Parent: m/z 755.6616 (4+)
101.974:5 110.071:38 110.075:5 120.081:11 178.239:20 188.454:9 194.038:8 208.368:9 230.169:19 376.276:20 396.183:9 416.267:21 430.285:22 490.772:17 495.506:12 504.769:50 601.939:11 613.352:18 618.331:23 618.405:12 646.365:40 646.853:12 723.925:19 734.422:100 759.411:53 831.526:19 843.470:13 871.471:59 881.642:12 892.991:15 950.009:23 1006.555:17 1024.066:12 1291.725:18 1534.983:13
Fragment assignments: 376.276 (y1+), 831.526 (y5+), 416.267 (y5++), 1291.725 (y9+), 646.365 (y9++), 759.411 (y11++), 892.991 (y14++), 950.009 (y15++), 1006.555 (y16++), 430.285 (b2+), 871.471 (b6+), 504.769 (b7++), 618.331 (b9++), 110.071 (imm H), 120.081 (imm F), 230.169 (tag ion)
Candidate: (tmt)-VTPSQEHLNGPLPEPFTN(deam)GEIRK(tmt) (prob. 90%)
PTMs: a TMT 6/10/11-plex tag on the N-terminus, deamidation on N18 and a TMT 6/10/11-plex tag on K23 | Error: -0.2 ppm | Share of listed intensity explained: 59% | Backbone bonds with an ion: 9 of 22 | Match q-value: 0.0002 | Protein match: Na(+)/H(+) exchange regulatory cofactor NHE-RF (SLC9A3R1, A0ABI8AF27) | Observed mass: 3018.617 Da | Order not fixed by the main ion series: V1-T2, P3-E6, G10-L12, P13-E14, P15-N18, G19-R22

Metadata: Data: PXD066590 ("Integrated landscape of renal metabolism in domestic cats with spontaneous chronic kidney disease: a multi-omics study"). Organism: Felis catus. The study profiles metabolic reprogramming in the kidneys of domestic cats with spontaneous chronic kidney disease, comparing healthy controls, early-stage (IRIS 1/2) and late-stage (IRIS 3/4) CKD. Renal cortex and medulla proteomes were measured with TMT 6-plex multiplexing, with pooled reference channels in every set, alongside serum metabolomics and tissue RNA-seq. Sample details: material: kidney medulla. enzyme=trypsin. Spectra were acquired on Orbitrap Fusion Lumos.